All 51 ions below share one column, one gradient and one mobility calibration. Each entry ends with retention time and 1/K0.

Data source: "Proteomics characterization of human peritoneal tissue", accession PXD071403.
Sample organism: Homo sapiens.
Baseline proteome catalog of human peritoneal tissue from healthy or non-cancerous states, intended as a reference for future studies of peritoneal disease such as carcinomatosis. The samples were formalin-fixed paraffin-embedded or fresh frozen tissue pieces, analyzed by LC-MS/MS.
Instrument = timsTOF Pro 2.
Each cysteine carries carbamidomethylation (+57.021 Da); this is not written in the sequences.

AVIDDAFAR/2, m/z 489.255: 17.9 min, 1/K0 0.784
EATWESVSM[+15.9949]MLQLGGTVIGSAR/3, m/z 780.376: 40.8 min, 1/K0 0.989
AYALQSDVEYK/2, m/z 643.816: 16.4 min, 1/K0 0.945
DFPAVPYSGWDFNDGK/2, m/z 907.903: 33.3 min, 1/K0 1.066
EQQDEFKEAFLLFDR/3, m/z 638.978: 34.2 min, 1/K0 0.856
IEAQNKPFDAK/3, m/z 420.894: 7.2 min, 1/K0 0.746
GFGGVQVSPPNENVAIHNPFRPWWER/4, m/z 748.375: 31.4 min, 1/K0 0.953
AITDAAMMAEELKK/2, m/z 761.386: 21.5 min, 1/K0 1.065
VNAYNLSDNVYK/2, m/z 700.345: 18.0 min, 1/K0 0.921
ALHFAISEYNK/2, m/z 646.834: 18.3 min, 1/K0 0.919
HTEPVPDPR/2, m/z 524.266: 6.4 min, 1/K0 0.816
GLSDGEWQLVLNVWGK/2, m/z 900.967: 39.6 min, 1/K0 1.074
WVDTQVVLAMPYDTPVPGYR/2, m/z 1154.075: 34.0 min, 1/K0 1.211
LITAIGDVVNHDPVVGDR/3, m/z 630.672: 25.1 min, 1/K0 0.818
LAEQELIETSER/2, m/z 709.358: 17.9 min, 1/K0 0.953
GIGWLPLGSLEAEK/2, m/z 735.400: 33.9 min, 1/K0 0.978
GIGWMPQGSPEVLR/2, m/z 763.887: 28.3 min, 1/K0 0.996
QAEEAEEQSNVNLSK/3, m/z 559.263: 9.3 min, 1/K0 0.832
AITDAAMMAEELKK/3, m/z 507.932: 21.4 min, 1/K0 0.821
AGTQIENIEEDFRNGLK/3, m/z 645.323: 30.3 min, 1/K0 0.838
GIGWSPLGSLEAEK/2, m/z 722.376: 30.8 min, 1/K0 0.960
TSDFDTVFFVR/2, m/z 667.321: 33.4 min, 1/K0 0.919
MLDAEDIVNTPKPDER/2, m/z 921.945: 20.7 min, 1/K0 1.133
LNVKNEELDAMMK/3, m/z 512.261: 19.4 min, 1/K0 0.783
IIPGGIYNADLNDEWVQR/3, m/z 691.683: 30.1 min, 1/K0 0.924
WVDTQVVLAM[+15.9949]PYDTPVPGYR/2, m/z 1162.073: 30.8 min, 1/K0 1.208
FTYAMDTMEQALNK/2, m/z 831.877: 29.0 min, 1/K0 1.046
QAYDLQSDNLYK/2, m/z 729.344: 17.6 min, 1/K0 0.984
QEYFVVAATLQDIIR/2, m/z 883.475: 39.0 min, 1/K0 1.104
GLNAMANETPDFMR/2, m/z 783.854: 26.2 min, 1/K0 1.027
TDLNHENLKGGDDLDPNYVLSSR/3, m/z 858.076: 21.2 min, 1/K0 0.944
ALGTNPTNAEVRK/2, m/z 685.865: 10.1 min, 1/K0 0.943
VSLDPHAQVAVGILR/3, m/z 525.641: 23.8 min, 1/K0 0.856
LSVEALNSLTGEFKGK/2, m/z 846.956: 28.9 min, 1/K0 1.103
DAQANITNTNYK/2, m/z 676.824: 10.3 min, 1/K0 0.942
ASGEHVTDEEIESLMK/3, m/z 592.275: 24.0 min, 1/K0 0.789
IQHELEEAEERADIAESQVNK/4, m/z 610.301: 22.4 min, 1/K0 0.831
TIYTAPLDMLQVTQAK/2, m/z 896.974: 32.5 min, 1/K0 1.103
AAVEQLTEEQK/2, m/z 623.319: 10.4 min, 1/K0 0.894
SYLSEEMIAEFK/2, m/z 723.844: 31.7 min, 1/K0 0.972
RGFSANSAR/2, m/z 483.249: 4.7 min, 1/K0 0.788
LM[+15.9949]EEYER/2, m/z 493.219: 7.5 min, 1/K0 0.817
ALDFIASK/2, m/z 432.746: 18.3 min, 1/K0 0.751
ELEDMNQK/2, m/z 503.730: 7.5 min, 1/K0 0.806
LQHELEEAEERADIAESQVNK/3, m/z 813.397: 22.5 min, 1/K0 0.943
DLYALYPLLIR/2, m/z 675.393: 38.5 min, 1/K0 0.951
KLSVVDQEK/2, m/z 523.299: 6.4 min, 1/K0 0.828
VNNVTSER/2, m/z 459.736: 4.9 min, 1/K0 0.774
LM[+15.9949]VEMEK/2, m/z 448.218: 10.8 min, 1/K0 0.802
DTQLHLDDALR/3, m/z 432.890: 17.9 min, 1/K0 0.739
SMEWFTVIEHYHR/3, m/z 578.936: 30.1 min, 1/K0 0.798